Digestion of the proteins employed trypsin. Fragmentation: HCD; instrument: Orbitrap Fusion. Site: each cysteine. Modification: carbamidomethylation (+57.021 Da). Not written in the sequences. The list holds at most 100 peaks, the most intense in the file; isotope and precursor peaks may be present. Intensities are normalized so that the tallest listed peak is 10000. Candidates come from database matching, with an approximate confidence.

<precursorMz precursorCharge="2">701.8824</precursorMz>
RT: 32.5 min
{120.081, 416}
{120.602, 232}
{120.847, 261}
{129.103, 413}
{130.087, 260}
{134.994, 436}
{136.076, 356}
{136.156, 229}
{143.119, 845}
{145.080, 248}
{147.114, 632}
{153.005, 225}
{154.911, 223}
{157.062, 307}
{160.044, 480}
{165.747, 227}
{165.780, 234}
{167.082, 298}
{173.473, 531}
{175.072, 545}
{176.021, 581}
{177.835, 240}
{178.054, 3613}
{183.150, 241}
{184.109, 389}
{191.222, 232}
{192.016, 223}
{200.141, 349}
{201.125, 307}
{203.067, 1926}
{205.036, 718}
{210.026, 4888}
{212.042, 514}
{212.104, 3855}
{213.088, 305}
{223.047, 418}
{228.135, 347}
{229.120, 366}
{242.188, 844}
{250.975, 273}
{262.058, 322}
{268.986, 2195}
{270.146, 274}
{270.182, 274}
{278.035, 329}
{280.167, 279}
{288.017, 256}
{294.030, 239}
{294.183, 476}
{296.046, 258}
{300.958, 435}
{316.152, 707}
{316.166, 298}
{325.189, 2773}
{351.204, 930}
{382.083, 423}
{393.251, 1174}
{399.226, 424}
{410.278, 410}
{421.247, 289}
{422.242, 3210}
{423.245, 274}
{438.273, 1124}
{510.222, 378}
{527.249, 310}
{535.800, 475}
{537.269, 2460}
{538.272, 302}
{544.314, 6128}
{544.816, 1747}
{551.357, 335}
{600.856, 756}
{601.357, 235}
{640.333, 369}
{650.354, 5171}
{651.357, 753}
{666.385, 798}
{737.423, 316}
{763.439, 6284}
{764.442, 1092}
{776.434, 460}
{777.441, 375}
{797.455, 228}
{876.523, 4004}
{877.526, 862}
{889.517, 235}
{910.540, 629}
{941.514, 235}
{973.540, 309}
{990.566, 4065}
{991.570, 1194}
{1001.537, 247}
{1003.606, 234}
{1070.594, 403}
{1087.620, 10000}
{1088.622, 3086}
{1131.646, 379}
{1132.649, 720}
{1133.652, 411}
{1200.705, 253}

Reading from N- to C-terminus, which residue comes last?
K, lysine.

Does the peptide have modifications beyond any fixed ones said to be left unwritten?
Negative.

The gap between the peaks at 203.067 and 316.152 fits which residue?
Observed difference: 113.085. Matching residue: leucine or isoleucine (L/I). Residue mass: 113.084.

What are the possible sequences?
SDLPNLLLDAGFK
Probability correct: 99%

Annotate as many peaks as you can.
ion	m/z
y(10)	1087.62
y(7)	763.44
y(10)++	544.31
y(6)	650.35
y(9)	990.57
y(8)	876.52
int. PN	212.10
y(4)	422.24
y(10) isotope	1088.62
int. LPN	325.19
y(5)	537.27
b(2)	203.07
y(10)++ isotope	544.82
y(9) isotope	991.57
int. LPNL	438.27
y(7) isotope	764.44
y(3)	351.20
y(8) isotope	877.53
int. PNLLLD	666.39
y(11)++	600.86
y(6) isotope	651.36
b(3)	316.15
y(1)	147.11
a(2)	175.07
y(2)	294.18
y(10)-NH3++	535.80
immonium F	120.08
y(1)-H2O	129.10
y(10)-NH3	1070.59
int. PN-CO	184.11
b(5)-NH3	510.22
b(6)	640.33
int. DL	229.12
int. NL-CO	200.14
int. NL	228.14
int. PNLLL	551.36
b(5)	527.25
y(9)-NH3	973.54
int. DL-CO	201.13
y(5) isotope	538.27
y(4) isotope	423.25
y(1)-NH3	130.09
y(11)	1200.71
y(11)++ isotope	601.36

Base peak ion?
The peak at m/z 1087.620 is y(10): the last 10 residues (PNLLLDAGFK), charge 1+.

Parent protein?
6-phosphogluconate dehydrogenase, decarboxylating (gnd, Q1PUZ1, Kuenenia stuttgartiensis), residues 385 to 397.

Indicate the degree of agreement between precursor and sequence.
Expected m/z 701.8825; deviation -0.1 ppm.